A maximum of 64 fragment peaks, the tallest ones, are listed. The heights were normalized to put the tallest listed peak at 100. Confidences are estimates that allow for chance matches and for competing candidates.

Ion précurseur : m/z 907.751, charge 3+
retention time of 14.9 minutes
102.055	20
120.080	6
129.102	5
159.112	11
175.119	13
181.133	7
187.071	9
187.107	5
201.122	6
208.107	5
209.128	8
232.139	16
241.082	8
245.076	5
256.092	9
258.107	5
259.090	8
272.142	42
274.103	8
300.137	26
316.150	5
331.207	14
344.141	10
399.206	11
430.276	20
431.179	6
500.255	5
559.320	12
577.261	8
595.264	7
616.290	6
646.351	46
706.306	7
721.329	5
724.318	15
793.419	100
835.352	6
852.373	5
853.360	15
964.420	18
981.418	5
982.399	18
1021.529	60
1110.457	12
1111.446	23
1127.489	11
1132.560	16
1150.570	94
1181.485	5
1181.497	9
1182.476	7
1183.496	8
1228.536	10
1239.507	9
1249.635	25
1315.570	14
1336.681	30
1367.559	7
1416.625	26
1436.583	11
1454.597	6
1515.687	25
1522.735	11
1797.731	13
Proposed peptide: QPEKEEEEEAGESVEDIFSEVVGR
Confidence: 99%
Share of listed intensity explained: 72%; Bonds covered: 12 of 23; Precursor neutral mass: 2720.231 Da
Assigned peaks:
mz,ion
102.06,imm E
120.08,imm F
159.11,internal SV-CO
175.12,y1
187.07,internal GE
187.11,internal SV
208.11,b2-H2O
232.14,y2
241.08,internal EE-H2O
245.08,internal ED
256.09,internal GES-H2O
258.11,internal EAG
259.09,internal EE
274.10,internal GES
316.15,internal ESV
331.21,y3
430.28,y4
431.18,internal SVED
559.32,y5
595.26,b5-NH3
646.35,y6
724.32,b6-NH3
793.42,y7
852.37,b7-H2O
853.36,b7-NH3
981.42,b8-H2O
982.40,b8-NH3
1021.53,y9
1110.46,b9-H2O
1111.45,b9-NH3
1132.56,y10-H2O
1150.57,y10
1181.50,b10-H2O
1182.48,b10-NH3
1239.51,b11-NH3
1249.64,y11
1336.68,y12
1367.56,b12-H2O
1454.60,b13-H2O
1522.74,y14
1797.73,b16-H2O

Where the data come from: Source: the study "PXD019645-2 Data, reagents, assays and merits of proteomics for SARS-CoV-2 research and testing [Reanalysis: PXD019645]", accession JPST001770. Protease: trypsin. Instrument for these spectra: Orbitrap Fusion Lumos.